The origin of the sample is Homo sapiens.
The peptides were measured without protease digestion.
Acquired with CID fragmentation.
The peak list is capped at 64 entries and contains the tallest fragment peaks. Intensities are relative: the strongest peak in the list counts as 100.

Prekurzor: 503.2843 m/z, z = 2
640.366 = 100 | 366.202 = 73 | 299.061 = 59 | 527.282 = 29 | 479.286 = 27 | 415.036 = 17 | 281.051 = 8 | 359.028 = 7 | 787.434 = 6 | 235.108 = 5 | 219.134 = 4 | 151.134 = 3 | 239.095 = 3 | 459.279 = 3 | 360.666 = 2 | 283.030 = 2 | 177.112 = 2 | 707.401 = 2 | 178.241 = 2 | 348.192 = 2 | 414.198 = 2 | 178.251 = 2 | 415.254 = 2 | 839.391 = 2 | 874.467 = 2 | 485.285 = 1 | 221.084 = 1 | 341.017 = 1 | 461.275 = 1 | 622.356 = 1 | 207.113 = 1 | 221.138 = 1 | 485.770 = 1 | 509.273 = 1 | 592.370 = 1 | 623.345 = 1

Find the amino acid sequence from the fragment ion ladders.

For the precursor at m/z 503.2843 in charge state 2+, the neutral mass is 1004.554 Da.

We read the y series from the C-terminus, starting from water plus a proton (19.018):
y2 219.134: +200.116 = tentatively L/I + S, or T + V, order unknown
y3 366.202: +147.068 = F
y4 479.286: +113.084 = L/I
y5 592.370: +113.084 = L/I
y6 707.401: +115.031 = D
Step from the final y ion to the whole peptide (MH+): 298.16 = a gap, not read here

b series from the N-terminal end, starting value H+ (1.007):
b 414.198: +413.191 = a gap, not read here
b 527.282: +113.084 = L/I
b 640.366: +113.084 = L/I
b 787.434: +147.068 = F
b 874.467: +87.033 = S
Going from the last b ion to the whole peptide (MH+ minus water): 113.08 = L/I

Combined: {298.16}DLLFSL. These steps give only the mass of each gap. L = Leu or Ile.

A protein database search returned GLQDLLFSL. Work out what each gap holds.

The gap of 298.16 is GLQ, calculated 298.164.
The peptide's calculated mass is 1004.554 Da.

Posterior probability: 95%
Fragment annotation: int(FS-CO) = 207.11, y2 = 219.13, int(FS) = 235.11, y3-H2O = 348.19, y3 = 366.20, b4 = 414.20, y4-H2O = 461.28, y4 = 479.29, b5-H2O = 509.27, b5 = 527.28, y5 = 592.37, b6-H2O = 622.36, b6-NH3 = 623.35, b6 = 640.37, y6 = 707.40, b7 = 787.43, b8 = 874.47